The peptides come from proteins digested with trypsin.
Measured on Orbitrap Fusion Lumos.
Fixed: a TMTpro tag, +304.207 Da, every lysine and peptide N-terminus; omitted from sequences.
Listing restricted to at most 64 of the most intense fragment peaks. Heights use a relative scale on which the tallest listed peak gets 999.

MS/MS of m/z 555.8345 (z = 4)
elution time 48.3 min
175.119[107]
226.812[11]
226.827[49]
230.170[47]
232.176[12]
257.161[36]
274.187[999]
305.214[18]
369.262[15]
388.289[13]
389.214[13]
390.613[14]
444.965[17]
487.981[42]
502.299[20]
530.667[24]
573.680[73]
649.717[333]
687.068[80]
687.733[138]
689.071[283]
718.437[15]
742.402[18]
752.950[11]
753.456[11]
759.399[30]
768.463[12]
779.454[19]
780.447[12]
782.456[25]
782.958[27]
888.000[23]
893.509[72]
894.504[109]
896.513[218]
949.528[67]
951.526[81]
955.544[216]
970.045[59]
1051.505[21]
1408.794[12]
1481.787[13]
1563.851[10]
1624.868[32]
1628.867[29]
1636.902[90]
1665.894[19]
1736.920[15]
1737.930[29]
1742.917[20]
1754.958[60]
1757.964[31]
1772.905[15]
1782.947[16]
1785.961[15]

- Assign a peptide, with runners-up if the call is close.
  1. KKYEQEIDVR (secure)

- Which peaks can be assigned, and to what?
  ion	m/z
y1	175.119
y2-NH3	257.161
y2	274.187
cleaved tag	305.214
b1 2+	369.262
y3	389.214
b2 3+	390.613
b3 3+	444.965
b4 3+	487.981
y4	502.299
b5 3+	530.667
b6 3+	573.680
b8 3+	649.717
y9 2+	742.402
y6	759.399
y8	1051.505

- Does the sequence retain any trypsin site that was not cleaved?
  Count: 2. Location: after K1 and K2.

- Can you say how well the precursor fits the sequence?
  Using the theoretical m/z of 555.8347, one obtains an error of -0.3 ppm.

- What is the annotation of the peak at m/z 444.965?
  The ion b3 3+ accounts for m/z 444.965: the first 3 residues (KKY), charge 3+.

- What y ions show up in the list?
  y1, y2, y3, y4, y6, y8 and y9.